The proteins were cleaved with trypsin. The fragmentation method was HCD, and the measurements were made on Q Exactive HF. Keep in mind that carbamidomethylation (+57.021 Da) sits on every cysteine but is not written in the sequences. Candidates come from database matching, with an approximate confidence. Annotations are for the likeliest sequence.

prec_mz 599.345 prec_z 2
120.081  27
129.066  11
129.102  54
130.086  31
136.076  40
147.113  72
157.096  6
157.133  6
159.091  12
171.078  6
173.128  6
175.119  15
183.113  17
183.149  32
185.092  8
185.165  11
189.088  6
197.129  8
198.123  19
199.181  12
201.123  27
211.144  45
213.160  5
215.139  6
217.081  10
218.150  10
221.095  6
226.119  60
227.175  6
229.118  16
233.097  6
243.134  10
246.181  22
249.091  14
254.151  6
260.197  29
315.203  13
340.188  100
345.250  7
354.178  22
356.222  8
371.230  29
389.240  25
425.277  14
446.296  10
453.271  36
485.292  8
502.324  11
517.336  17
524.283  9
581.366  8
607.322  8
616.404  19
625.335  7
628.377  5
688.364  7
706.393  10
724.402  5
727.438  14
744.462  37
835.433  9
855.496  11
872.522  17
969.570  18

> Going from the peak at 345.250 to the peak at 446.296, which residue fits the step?
Observed difference: 101.046. Matching residue: threonine (T). Residue mass: 101.048.

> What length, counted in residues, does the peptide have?
Length: 11 residues.

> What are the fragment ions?
y1+ (147.11) | y2+ (246.18) | y3+ (345.25) | y4+ (446.30) | y5+ (517.34) | y6+ (616.40) | y7+ (744.46) | y8+ (872.52) | y9+ (969.57) | y9++ (485.29) | b2+ (229.12) | y1-H2O+ (129.10) | y1-NH3+ (130.09) | y7-NH3+ (727.44) | y8-NH3+ (855.50) | b8-H2O+ (835.43) | a2+ (201.12) | internal PQQ (354.18) | internal VATV (371.23) | internal PQQVA (524.28) | internal PQQVAT (625.34)

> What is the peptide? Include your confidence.
LDPQQVATVVK (confidence 0.99)

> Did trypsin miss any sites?
None.

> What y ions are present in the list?
y1, y2, y3, y4, y5, y6, y7, y8 and y9.

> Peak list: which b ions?
b2.